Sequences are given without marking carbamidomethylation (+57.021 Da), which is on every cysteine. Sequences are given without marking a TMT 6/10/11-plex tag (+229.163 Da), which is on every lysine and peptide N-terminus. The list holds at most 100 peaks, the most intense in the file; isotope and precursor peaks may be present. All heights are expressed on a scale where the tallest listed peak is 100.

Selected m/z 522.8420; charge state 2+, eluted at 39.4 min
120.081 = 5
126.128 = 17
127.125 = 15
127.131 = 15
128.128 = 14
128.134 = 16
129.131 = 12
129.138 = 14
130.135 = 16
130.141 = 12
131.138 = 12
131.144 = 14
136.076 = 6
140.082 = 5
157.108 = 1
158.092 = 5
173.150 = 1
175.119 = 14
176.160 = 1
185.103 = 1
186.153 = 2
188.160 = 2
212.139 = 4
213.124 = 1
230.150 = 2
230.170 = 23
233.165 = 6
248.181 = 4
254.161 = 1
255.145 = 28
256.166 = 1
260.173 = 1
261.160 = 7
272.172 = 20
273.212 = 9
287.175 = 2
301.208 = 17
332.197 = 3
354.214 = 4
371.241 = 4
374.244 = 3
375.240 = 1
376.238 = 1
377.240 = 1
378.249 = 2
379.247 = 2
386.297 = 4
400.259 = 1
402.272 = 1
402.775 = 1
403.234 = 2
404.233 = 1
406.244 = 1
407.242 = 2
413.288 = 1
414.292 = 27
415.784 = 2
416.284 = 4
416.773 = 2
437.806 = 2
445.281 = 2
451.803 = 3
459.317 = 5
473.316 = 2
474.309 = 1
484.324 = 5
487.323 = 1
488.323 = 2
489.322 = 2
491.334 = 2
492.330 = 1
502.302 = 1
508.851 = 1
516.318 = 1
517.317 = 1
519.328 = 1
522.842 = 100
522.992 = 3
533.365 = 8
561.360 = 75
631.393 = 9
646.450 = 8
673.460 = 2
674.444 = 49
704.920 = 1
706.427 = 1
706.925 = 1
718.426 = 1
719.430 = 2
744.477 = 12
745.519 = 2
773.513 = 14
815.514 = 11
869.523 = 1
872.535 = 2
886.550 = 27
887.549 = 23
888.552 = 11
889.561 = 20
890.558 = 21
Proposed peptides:
#1 ALFIVPR [tentative]
#2 AIFLVPR [tentative]
These differ only by I and L, which have the same mass.
Precursor neutral mass: 1043.669 Da
Marked peaks, taking the likeliest candidate: 120.081 is imm(F), 126.128 is tag reporter, 127.125 is tag reporter, 127.131 is tag reporter, 128.128 is tag reporter, 128.134 is tag reporter, 129.131 is tag reporter, 129.138 is tag reporter, 130.135 is tag reporter, 130.141 is tag reporter, 131.138 is tag reporter, 131.144 is tag reporter, 157.108 is y1-H2O, 158.092 is y1-NH3, 175.119 is y1, 230.170 is intact tag, 233.165 is int. LF-CO, 254.161 is y2-H2O, 255.145 is y2-NH3, 261.160 is int. LF, 272.172 is y2, 273.212 is a1, 301.208 is b1, 354.214 is y3-NH3, 371.241 is y3, 374.244 is int. LFI, 386.297 is a2, 414.292 is b2, 473.316 is int. LFIV, 484.324 is y4, 522.842 is p(2+), 533.365 is a3, 561.360 is b3, 631.393 is y5, 646.450 is a4, 674.444 is b4, 744.477 is y6, 745.519 is a5, 773.513 is b5

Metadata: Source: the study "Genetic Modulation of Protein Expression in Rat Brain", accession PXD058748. Species sampled: Rattus norvegicus. Experimental condition: material: whole brain. Peptides were produced with trypsin as the protease. Instrument: Orbitrap Fusion, HCD.